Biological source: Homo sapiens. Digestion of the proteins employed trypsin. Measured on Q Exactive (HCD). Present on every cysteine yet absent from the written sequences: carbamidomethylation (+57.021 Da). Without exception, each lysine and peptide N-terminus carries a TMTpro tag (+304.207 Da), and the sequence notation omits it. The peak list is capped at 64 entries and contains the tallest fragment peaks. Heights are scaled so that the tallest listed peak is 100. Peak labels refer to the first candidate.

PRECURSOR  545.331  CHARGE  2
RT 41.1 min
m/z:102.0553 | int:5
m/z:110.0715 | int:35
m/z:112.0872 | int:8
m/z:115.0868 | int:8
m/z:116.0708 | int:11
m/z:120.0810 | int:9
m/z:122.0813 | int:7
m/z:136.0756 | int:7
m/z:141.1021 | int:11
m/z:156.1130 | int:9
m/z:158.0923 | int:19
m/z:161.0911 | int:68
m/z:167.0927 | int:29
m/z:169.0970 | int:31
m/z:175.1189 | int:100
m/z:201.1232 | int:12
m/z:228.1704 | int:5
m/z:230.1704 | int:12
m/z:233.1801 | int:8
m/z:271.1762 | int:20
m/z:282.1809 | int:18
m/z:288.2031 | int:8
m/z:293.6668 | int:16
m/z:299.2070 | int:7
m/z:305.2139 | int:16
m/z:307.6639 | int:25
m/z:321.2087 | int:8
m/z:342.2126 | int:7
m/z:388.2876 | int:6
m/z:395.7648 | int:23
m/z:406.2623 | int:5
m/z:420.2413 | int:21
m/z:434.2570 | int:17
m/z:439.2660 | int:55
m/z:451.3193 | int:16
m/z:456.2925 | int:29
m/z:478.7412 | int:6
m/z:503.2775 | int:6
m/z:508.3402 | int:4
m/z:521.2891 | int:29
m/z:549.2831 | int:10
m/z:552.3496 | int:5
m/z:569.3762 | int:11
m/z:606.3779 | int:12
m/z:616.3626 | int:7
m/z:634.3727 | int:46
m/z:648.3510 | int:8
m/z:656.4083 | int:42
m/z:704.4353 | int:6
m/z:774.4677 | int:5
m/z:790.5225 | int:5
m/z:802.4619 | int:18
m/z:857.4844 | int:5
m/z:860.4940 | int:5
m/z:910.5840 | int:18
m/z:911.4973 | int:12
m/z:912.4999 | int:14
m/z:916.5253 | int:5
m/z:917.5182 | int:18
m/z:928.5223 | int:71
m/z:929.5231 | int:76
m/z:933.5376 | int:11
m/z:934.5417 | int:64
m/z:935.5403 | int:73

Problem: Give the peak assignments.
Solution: y1 at 175.12, y2 at 288.20, y4 at 456.29, y5 at 569.38, y6 at 656.41, b1 at 434.26, b2 at 521.29, b3 at 634.37, b5 at 802.46, y1-17 at 158.09, y2-17 at 271.18, y3-17 at 342.21, y4-17 at 439.27, y5-17 at 552.35, b2-18 at 503.28, b3-18 at 616.36, a1 at 406.26, a3 at 606.38, a5 at 774.47, LPA internal at 282.18, imm. E at 102.06, imm. R-17 at 112.09, intact tag at 305.21

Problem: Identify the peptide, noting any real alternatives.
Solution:
* ESLPALR [almost certain, 99%]

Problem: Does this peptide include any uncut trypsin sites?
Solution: None were missed.

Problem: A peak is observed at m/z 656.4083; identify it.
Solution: The signal at m/z 656.4083 corresponds to y6, namely the last 6 residues (SLPALR), charge 1+.

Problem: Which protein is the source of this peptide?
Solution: Dynamin-2 (DNM2, P50570), residues 291 to 297.

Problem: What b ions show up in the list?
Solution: b1, b2, b3 and b5.